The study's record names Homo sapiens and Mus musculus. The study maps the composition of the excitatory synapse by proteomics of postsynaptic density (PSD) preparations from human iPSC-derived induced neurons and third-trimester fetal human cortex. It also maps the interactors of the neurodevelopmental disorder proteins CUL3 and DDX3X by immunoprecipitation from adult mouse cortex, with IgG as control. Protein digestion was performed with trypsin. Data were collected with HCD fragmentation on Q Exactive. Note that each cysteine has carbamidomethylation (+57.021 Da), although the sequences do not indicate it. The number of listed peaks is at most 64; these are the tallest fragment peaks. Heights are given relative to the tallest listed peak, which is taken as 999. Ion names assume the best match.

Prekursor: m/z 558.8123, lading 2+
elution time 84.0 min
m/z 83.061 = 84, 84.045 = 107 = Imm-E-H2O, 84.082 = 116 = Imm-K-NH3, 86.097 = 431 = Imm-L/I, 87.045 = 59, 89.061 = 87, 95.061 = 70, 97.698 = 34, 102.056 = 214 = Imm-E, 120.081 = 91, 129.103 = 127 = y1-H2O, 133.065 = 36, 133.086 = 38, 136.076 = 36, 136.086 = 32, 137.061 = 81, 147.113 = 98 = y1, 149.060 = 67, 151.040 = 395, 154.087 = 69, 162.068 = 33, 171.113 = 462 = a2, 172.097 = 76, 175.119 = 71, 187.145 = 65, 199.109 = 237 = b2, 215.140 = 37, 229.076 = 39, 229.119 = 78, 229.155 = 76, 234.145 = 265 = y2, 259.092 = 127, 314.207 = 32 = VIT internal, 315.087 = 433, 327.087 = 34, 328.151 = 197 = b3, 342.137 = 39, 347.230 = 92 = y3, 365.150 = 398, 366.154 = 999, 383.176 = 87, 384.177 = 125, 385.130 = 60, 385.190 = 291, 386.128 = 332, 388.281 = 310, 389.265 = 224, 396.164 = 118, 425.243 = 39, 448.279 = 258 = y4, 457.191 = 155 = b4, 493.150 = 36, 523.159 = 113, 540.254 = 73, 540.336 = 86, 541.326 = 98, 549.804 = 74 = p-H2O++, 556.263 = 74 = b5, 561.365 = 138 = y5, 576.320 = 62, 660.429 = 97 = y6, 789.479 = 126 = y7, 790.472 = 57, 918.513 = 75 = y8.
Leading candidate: (fo)-AVEEVITISK
Probability correct: 90%
Other possibilities: none
Molecular formula: C49H85N11O18; Theoretical neutral mass: 1115.6074 Da; Mass error: +2.4 ppm; Intensity explained: 37%; Organism: Mus musculus; Neutral mass: 1115.610 Da